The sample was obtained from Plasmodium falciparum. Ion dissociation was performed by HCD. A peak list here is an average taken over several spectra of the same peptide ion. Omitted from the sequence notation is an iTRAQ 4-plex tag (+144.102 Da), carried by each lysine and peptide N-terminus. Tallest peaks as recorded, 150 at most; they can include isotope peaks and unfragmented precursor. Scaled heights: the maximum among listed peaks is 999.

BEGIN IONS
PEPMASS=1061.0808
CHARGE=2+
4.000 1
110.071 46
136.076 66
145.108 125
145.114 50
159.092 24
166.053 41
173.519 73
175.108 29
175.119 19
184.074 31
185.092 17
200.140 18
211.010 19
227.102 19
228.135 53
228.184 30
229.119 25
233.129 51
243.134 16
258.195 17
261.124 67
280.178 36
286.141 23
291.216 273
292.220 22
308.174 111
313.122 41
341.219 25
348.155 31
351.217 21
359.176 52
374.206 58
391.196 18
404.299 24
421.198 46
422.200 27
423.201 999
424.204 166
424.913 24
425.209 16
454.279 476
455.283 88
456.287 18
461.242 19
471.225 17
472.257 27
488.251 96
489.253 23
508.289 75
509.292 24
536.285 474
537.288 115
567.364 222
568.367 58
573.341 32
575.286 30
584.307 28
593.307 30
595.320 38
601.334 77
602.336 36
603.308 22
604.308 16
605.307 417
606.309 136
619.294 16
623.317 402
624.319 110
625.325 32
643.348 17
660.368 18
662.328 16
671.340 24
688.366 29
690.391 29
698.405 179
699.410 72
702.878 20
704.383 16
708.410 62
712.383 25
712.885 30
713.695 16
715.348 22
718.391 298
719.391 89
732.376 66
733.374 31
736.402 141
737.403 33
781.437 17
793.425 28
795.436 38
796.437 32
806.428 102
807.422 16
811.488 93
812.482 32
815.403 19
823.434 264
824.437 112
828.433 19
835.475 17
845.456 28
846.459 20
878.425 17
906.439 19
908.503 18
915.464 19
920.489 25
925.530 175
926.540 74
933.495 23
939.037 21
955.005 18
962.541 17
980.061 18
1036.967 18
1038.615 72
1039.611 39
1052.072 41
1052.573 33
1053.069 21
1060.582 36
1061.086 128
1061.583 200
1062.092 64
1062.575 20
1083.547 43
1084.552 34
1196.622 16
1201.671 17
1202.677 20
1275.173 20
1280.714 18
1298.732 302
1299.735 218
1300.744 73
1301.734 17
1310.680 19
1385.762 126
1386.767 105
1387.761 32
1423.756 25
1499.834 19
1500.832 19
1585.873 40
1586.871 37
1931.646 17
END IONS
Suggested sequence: YDISLSPYINLMIYK
Assignment confidence: high, 99%
Alternative assignments: none found
Modifications: only the fixed ones; Elemental formula: C95[13C]6H157N19[15N]2O26S; Share of listed intensity explained: 84%; Protein match: Aminopeptidase P (APP, A0A144A2H0); Location: 440-454; Stretches of unproven order: none
Explained peaks: 136.076 (imm(Y)), 145.108 (cleaved tag), 185.092 (internal-SP), 200.140 (internal-IN-CO), 228.135 (internal-IN), 229.119 (internal-DI), 233.129 (internal-PY-CO), 261.124 (internal-PY), 280.178 (a1+), 291.216 (y1+), 292.220 (y1+ 13C), 308.174 (b1+), 341.219 (internal-INL), 348.155 (internal-SPY), 359.176 (internal-NLM), 374.206 (internal-PYI), 391.196 (internal-YIN), 423.201 (b2+), 424.204 (b2+ 13C), 425.209 (b2+ 13C2), 454.279 (y2+), 455.283 (y2+ 13C), 456.287 (y2+ 13C2), 461.242 (internal-LSPY), 472.257 (internal-INLM), 488.251 (internal-PYIN), 489.253 (internal-PYIN 13C), 508.289 (a3+), 509.292 (a3+ 13C), 536.285 (b3+), 537.288 (b3+ 13C), 567.364 (y3+), 568.367 (y3+ 13C), 595.320 (a4+), 601.334 (internal-PYINL), 602.336 (internal-PYINL 13C), 605.307 (b4-H2O+), 606.309 (b4-H2O+ 13C), 623.317 (b4+), 624.319 (b4+ 13C), 625.325 (b4+ 13C2), 698.405 (y4+), 699.410 (y4+ 13C), 708.410 (a5+), 718.391 (b5-H2O+), 719.391 (b5-H2O+ 13C), 732.376 (internal-PYINLM), 733.374 (internal-PYINLM 13C), 736.402 (b5+), 737.403 (b5+ 13C), 795.436 (a6+), 796.437 (a6+ 13C), 811.488 (y5+), 812.482 (y5+ 13C), 823.434 (b6+), 824.437 (b6+ 13C), 908.503 (y6-NH3+), 920.489 (b7+), 925.530 (y6+), 926.540 (y6+ 13C), 1038.615 (y7+), 1039.611 (y7+ 13C), 1052.072 (parent-H2O++), 1052.573 (parent-H2O++ 13C), 1053.069 (parent-H2O++ 13C2), 1061.086 (parent++), 1061.583 (parent++ 13C), 1062.092 (parent++ 13C2), 1083.547 (b8+), 1084.552 (b8+ 13C), 1201.671 (y8+), 1202.677 (y8+ 13C), 1298.732 (y9+), 1299.735 (y9+ 13C), 1300.744 (y9+ 13C2), 1301.734 (y9+ 13C3), 1310.680 (b10+), 1385.762 (y10+), 1386.767 (y10+ 13C), 1387.761 (y10+ 13C2), 1423.756 (b11+), 1585.873 (y12+), 1586.871 (y12+ 13C)